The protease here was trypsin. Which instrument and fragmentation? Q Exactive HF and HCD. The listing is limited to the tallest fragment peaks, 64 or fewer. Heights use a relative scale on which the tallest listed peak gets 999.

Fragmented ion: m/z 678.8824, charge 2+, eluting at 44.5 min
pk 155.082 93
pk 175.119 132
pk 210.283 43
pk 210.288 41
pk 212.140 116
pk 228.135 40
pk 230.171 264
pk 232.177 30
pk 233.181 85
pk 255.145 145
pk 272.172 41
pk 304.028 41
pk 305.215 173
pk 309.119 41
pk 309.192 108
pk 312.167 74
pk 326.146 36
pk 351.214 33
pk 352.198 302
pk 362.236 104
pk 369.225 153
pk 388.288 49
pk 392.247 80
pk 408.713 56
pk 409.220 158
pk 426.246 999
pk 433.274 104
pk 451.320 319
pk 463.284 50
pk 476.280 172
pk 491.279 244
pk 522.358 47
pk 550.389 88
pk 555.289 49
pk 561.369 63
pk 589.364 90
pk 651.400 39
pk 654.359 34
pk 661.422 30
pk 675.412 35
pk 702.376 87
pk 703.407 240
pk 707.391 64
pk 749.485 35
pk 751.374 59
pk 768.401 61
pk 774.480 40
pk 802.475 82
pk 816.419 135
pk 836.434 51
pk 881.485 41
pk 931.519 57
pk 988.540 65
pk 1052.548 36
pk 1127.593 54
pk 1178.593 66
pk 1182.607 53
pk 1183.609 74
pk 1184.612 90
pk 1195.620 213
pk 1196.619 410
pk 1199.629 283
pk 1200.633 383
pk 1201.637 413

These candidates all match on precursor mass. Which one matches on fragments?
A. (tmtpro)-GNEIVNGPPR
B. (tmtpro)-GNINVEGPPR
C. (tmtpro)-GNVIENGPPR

(B)

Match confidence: firm, 99%
Fragment matches: 175.119 is y1, 255.145 is y2-NH3, 272.172 is y2, 305.215 is whole tag, 351.214 is y3-H2O, 352.198 is y3-NH3, 362.236 is b1, 369.225 is y3, 409.220 is y4-NH3, 426.246 is y4, 476.280 is b2, 555.289 is y5, 561.369 is a3, 589.364 is b3, 654.359 is y6, 675.412 is a4, 703.407 is b4, 751.374 is y7-NH3, 768.401 is y7, 774.480 is a5, 802.475 is b5, 881.485 is y8, 931.519 is b6, 988.540 is b7